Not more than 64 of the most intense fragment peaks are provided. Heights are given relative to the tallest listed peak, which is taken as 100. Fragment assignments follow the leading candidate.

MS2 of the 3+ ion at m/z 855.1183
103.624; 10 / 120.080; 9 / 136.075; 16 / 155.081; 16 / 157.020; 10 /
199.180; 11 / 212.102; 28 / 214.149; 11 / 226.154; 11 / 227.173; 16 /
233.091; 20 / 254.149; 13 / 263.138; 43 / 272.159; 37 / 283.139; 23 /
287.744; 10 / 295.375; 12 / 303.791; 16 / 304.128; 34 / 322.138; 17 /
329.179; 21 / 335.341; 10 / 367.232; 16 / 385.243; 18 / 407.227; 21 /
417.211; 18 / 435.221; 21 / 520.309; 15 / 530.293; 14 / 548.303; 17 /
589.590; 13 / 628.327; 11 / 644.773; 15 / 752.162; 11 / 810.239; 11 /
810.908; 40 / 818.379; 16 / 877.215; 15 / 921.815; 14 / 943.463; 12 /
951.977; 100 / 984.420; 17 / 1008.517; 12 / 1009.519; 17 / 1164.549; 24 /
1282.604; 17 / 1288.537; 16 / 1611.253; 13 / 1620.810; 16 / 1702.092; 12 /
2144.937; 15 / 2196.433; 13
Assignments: 951.977 -> y18(2+), 810.908 -> y15(2+), 272.159 -> int(SAI), 304.128 -> b3-H2O, 283.139 -> int(PNA), 407.227 -> a4, 435.221 -> b4, 233.091 -> b2-H2O, 385.243 -> int(SAIL), 417.211 -> b4-H2O, 548.303 -> b5, 322.138 -> b3, 1282.604 -> y11, 818.379 -> y7, 136.075 -> imm. Y, 1620.810 -> y15, 520.309 -> a5, 530.293 -> b5-H2O, 254.149 -> int(SAI-H2O), 1008.517 -> y19(2+), 943.463 -> y18-NH3(2+)
Putative peptide: YSAILIPNAPGALHDLVNDEELAK
Est. probability: 0.90
Modifications: none; Formula: C115H183N29O37; Theoretical neutral mass: 2562.3330 Da; Error: +0.0 ppm; Bonds covered: 7 of 23; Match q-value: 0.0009; Protein match: Glutamine amidotransferase-like class 1 domain-containing protein 1 (LOC116295853, A0A6P8I4F6); Position in protein: 81-104; Precursor neutral mass: 2562.333 Da

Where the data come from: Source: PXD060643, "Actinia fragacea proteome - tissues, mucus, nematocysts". Sample: Actinia fragacea. Sample conditions: extract: SDT buffer protein extract, trypsin digest. The enzyme used for digestion was trypsin. Acquired on Q Exactive HF.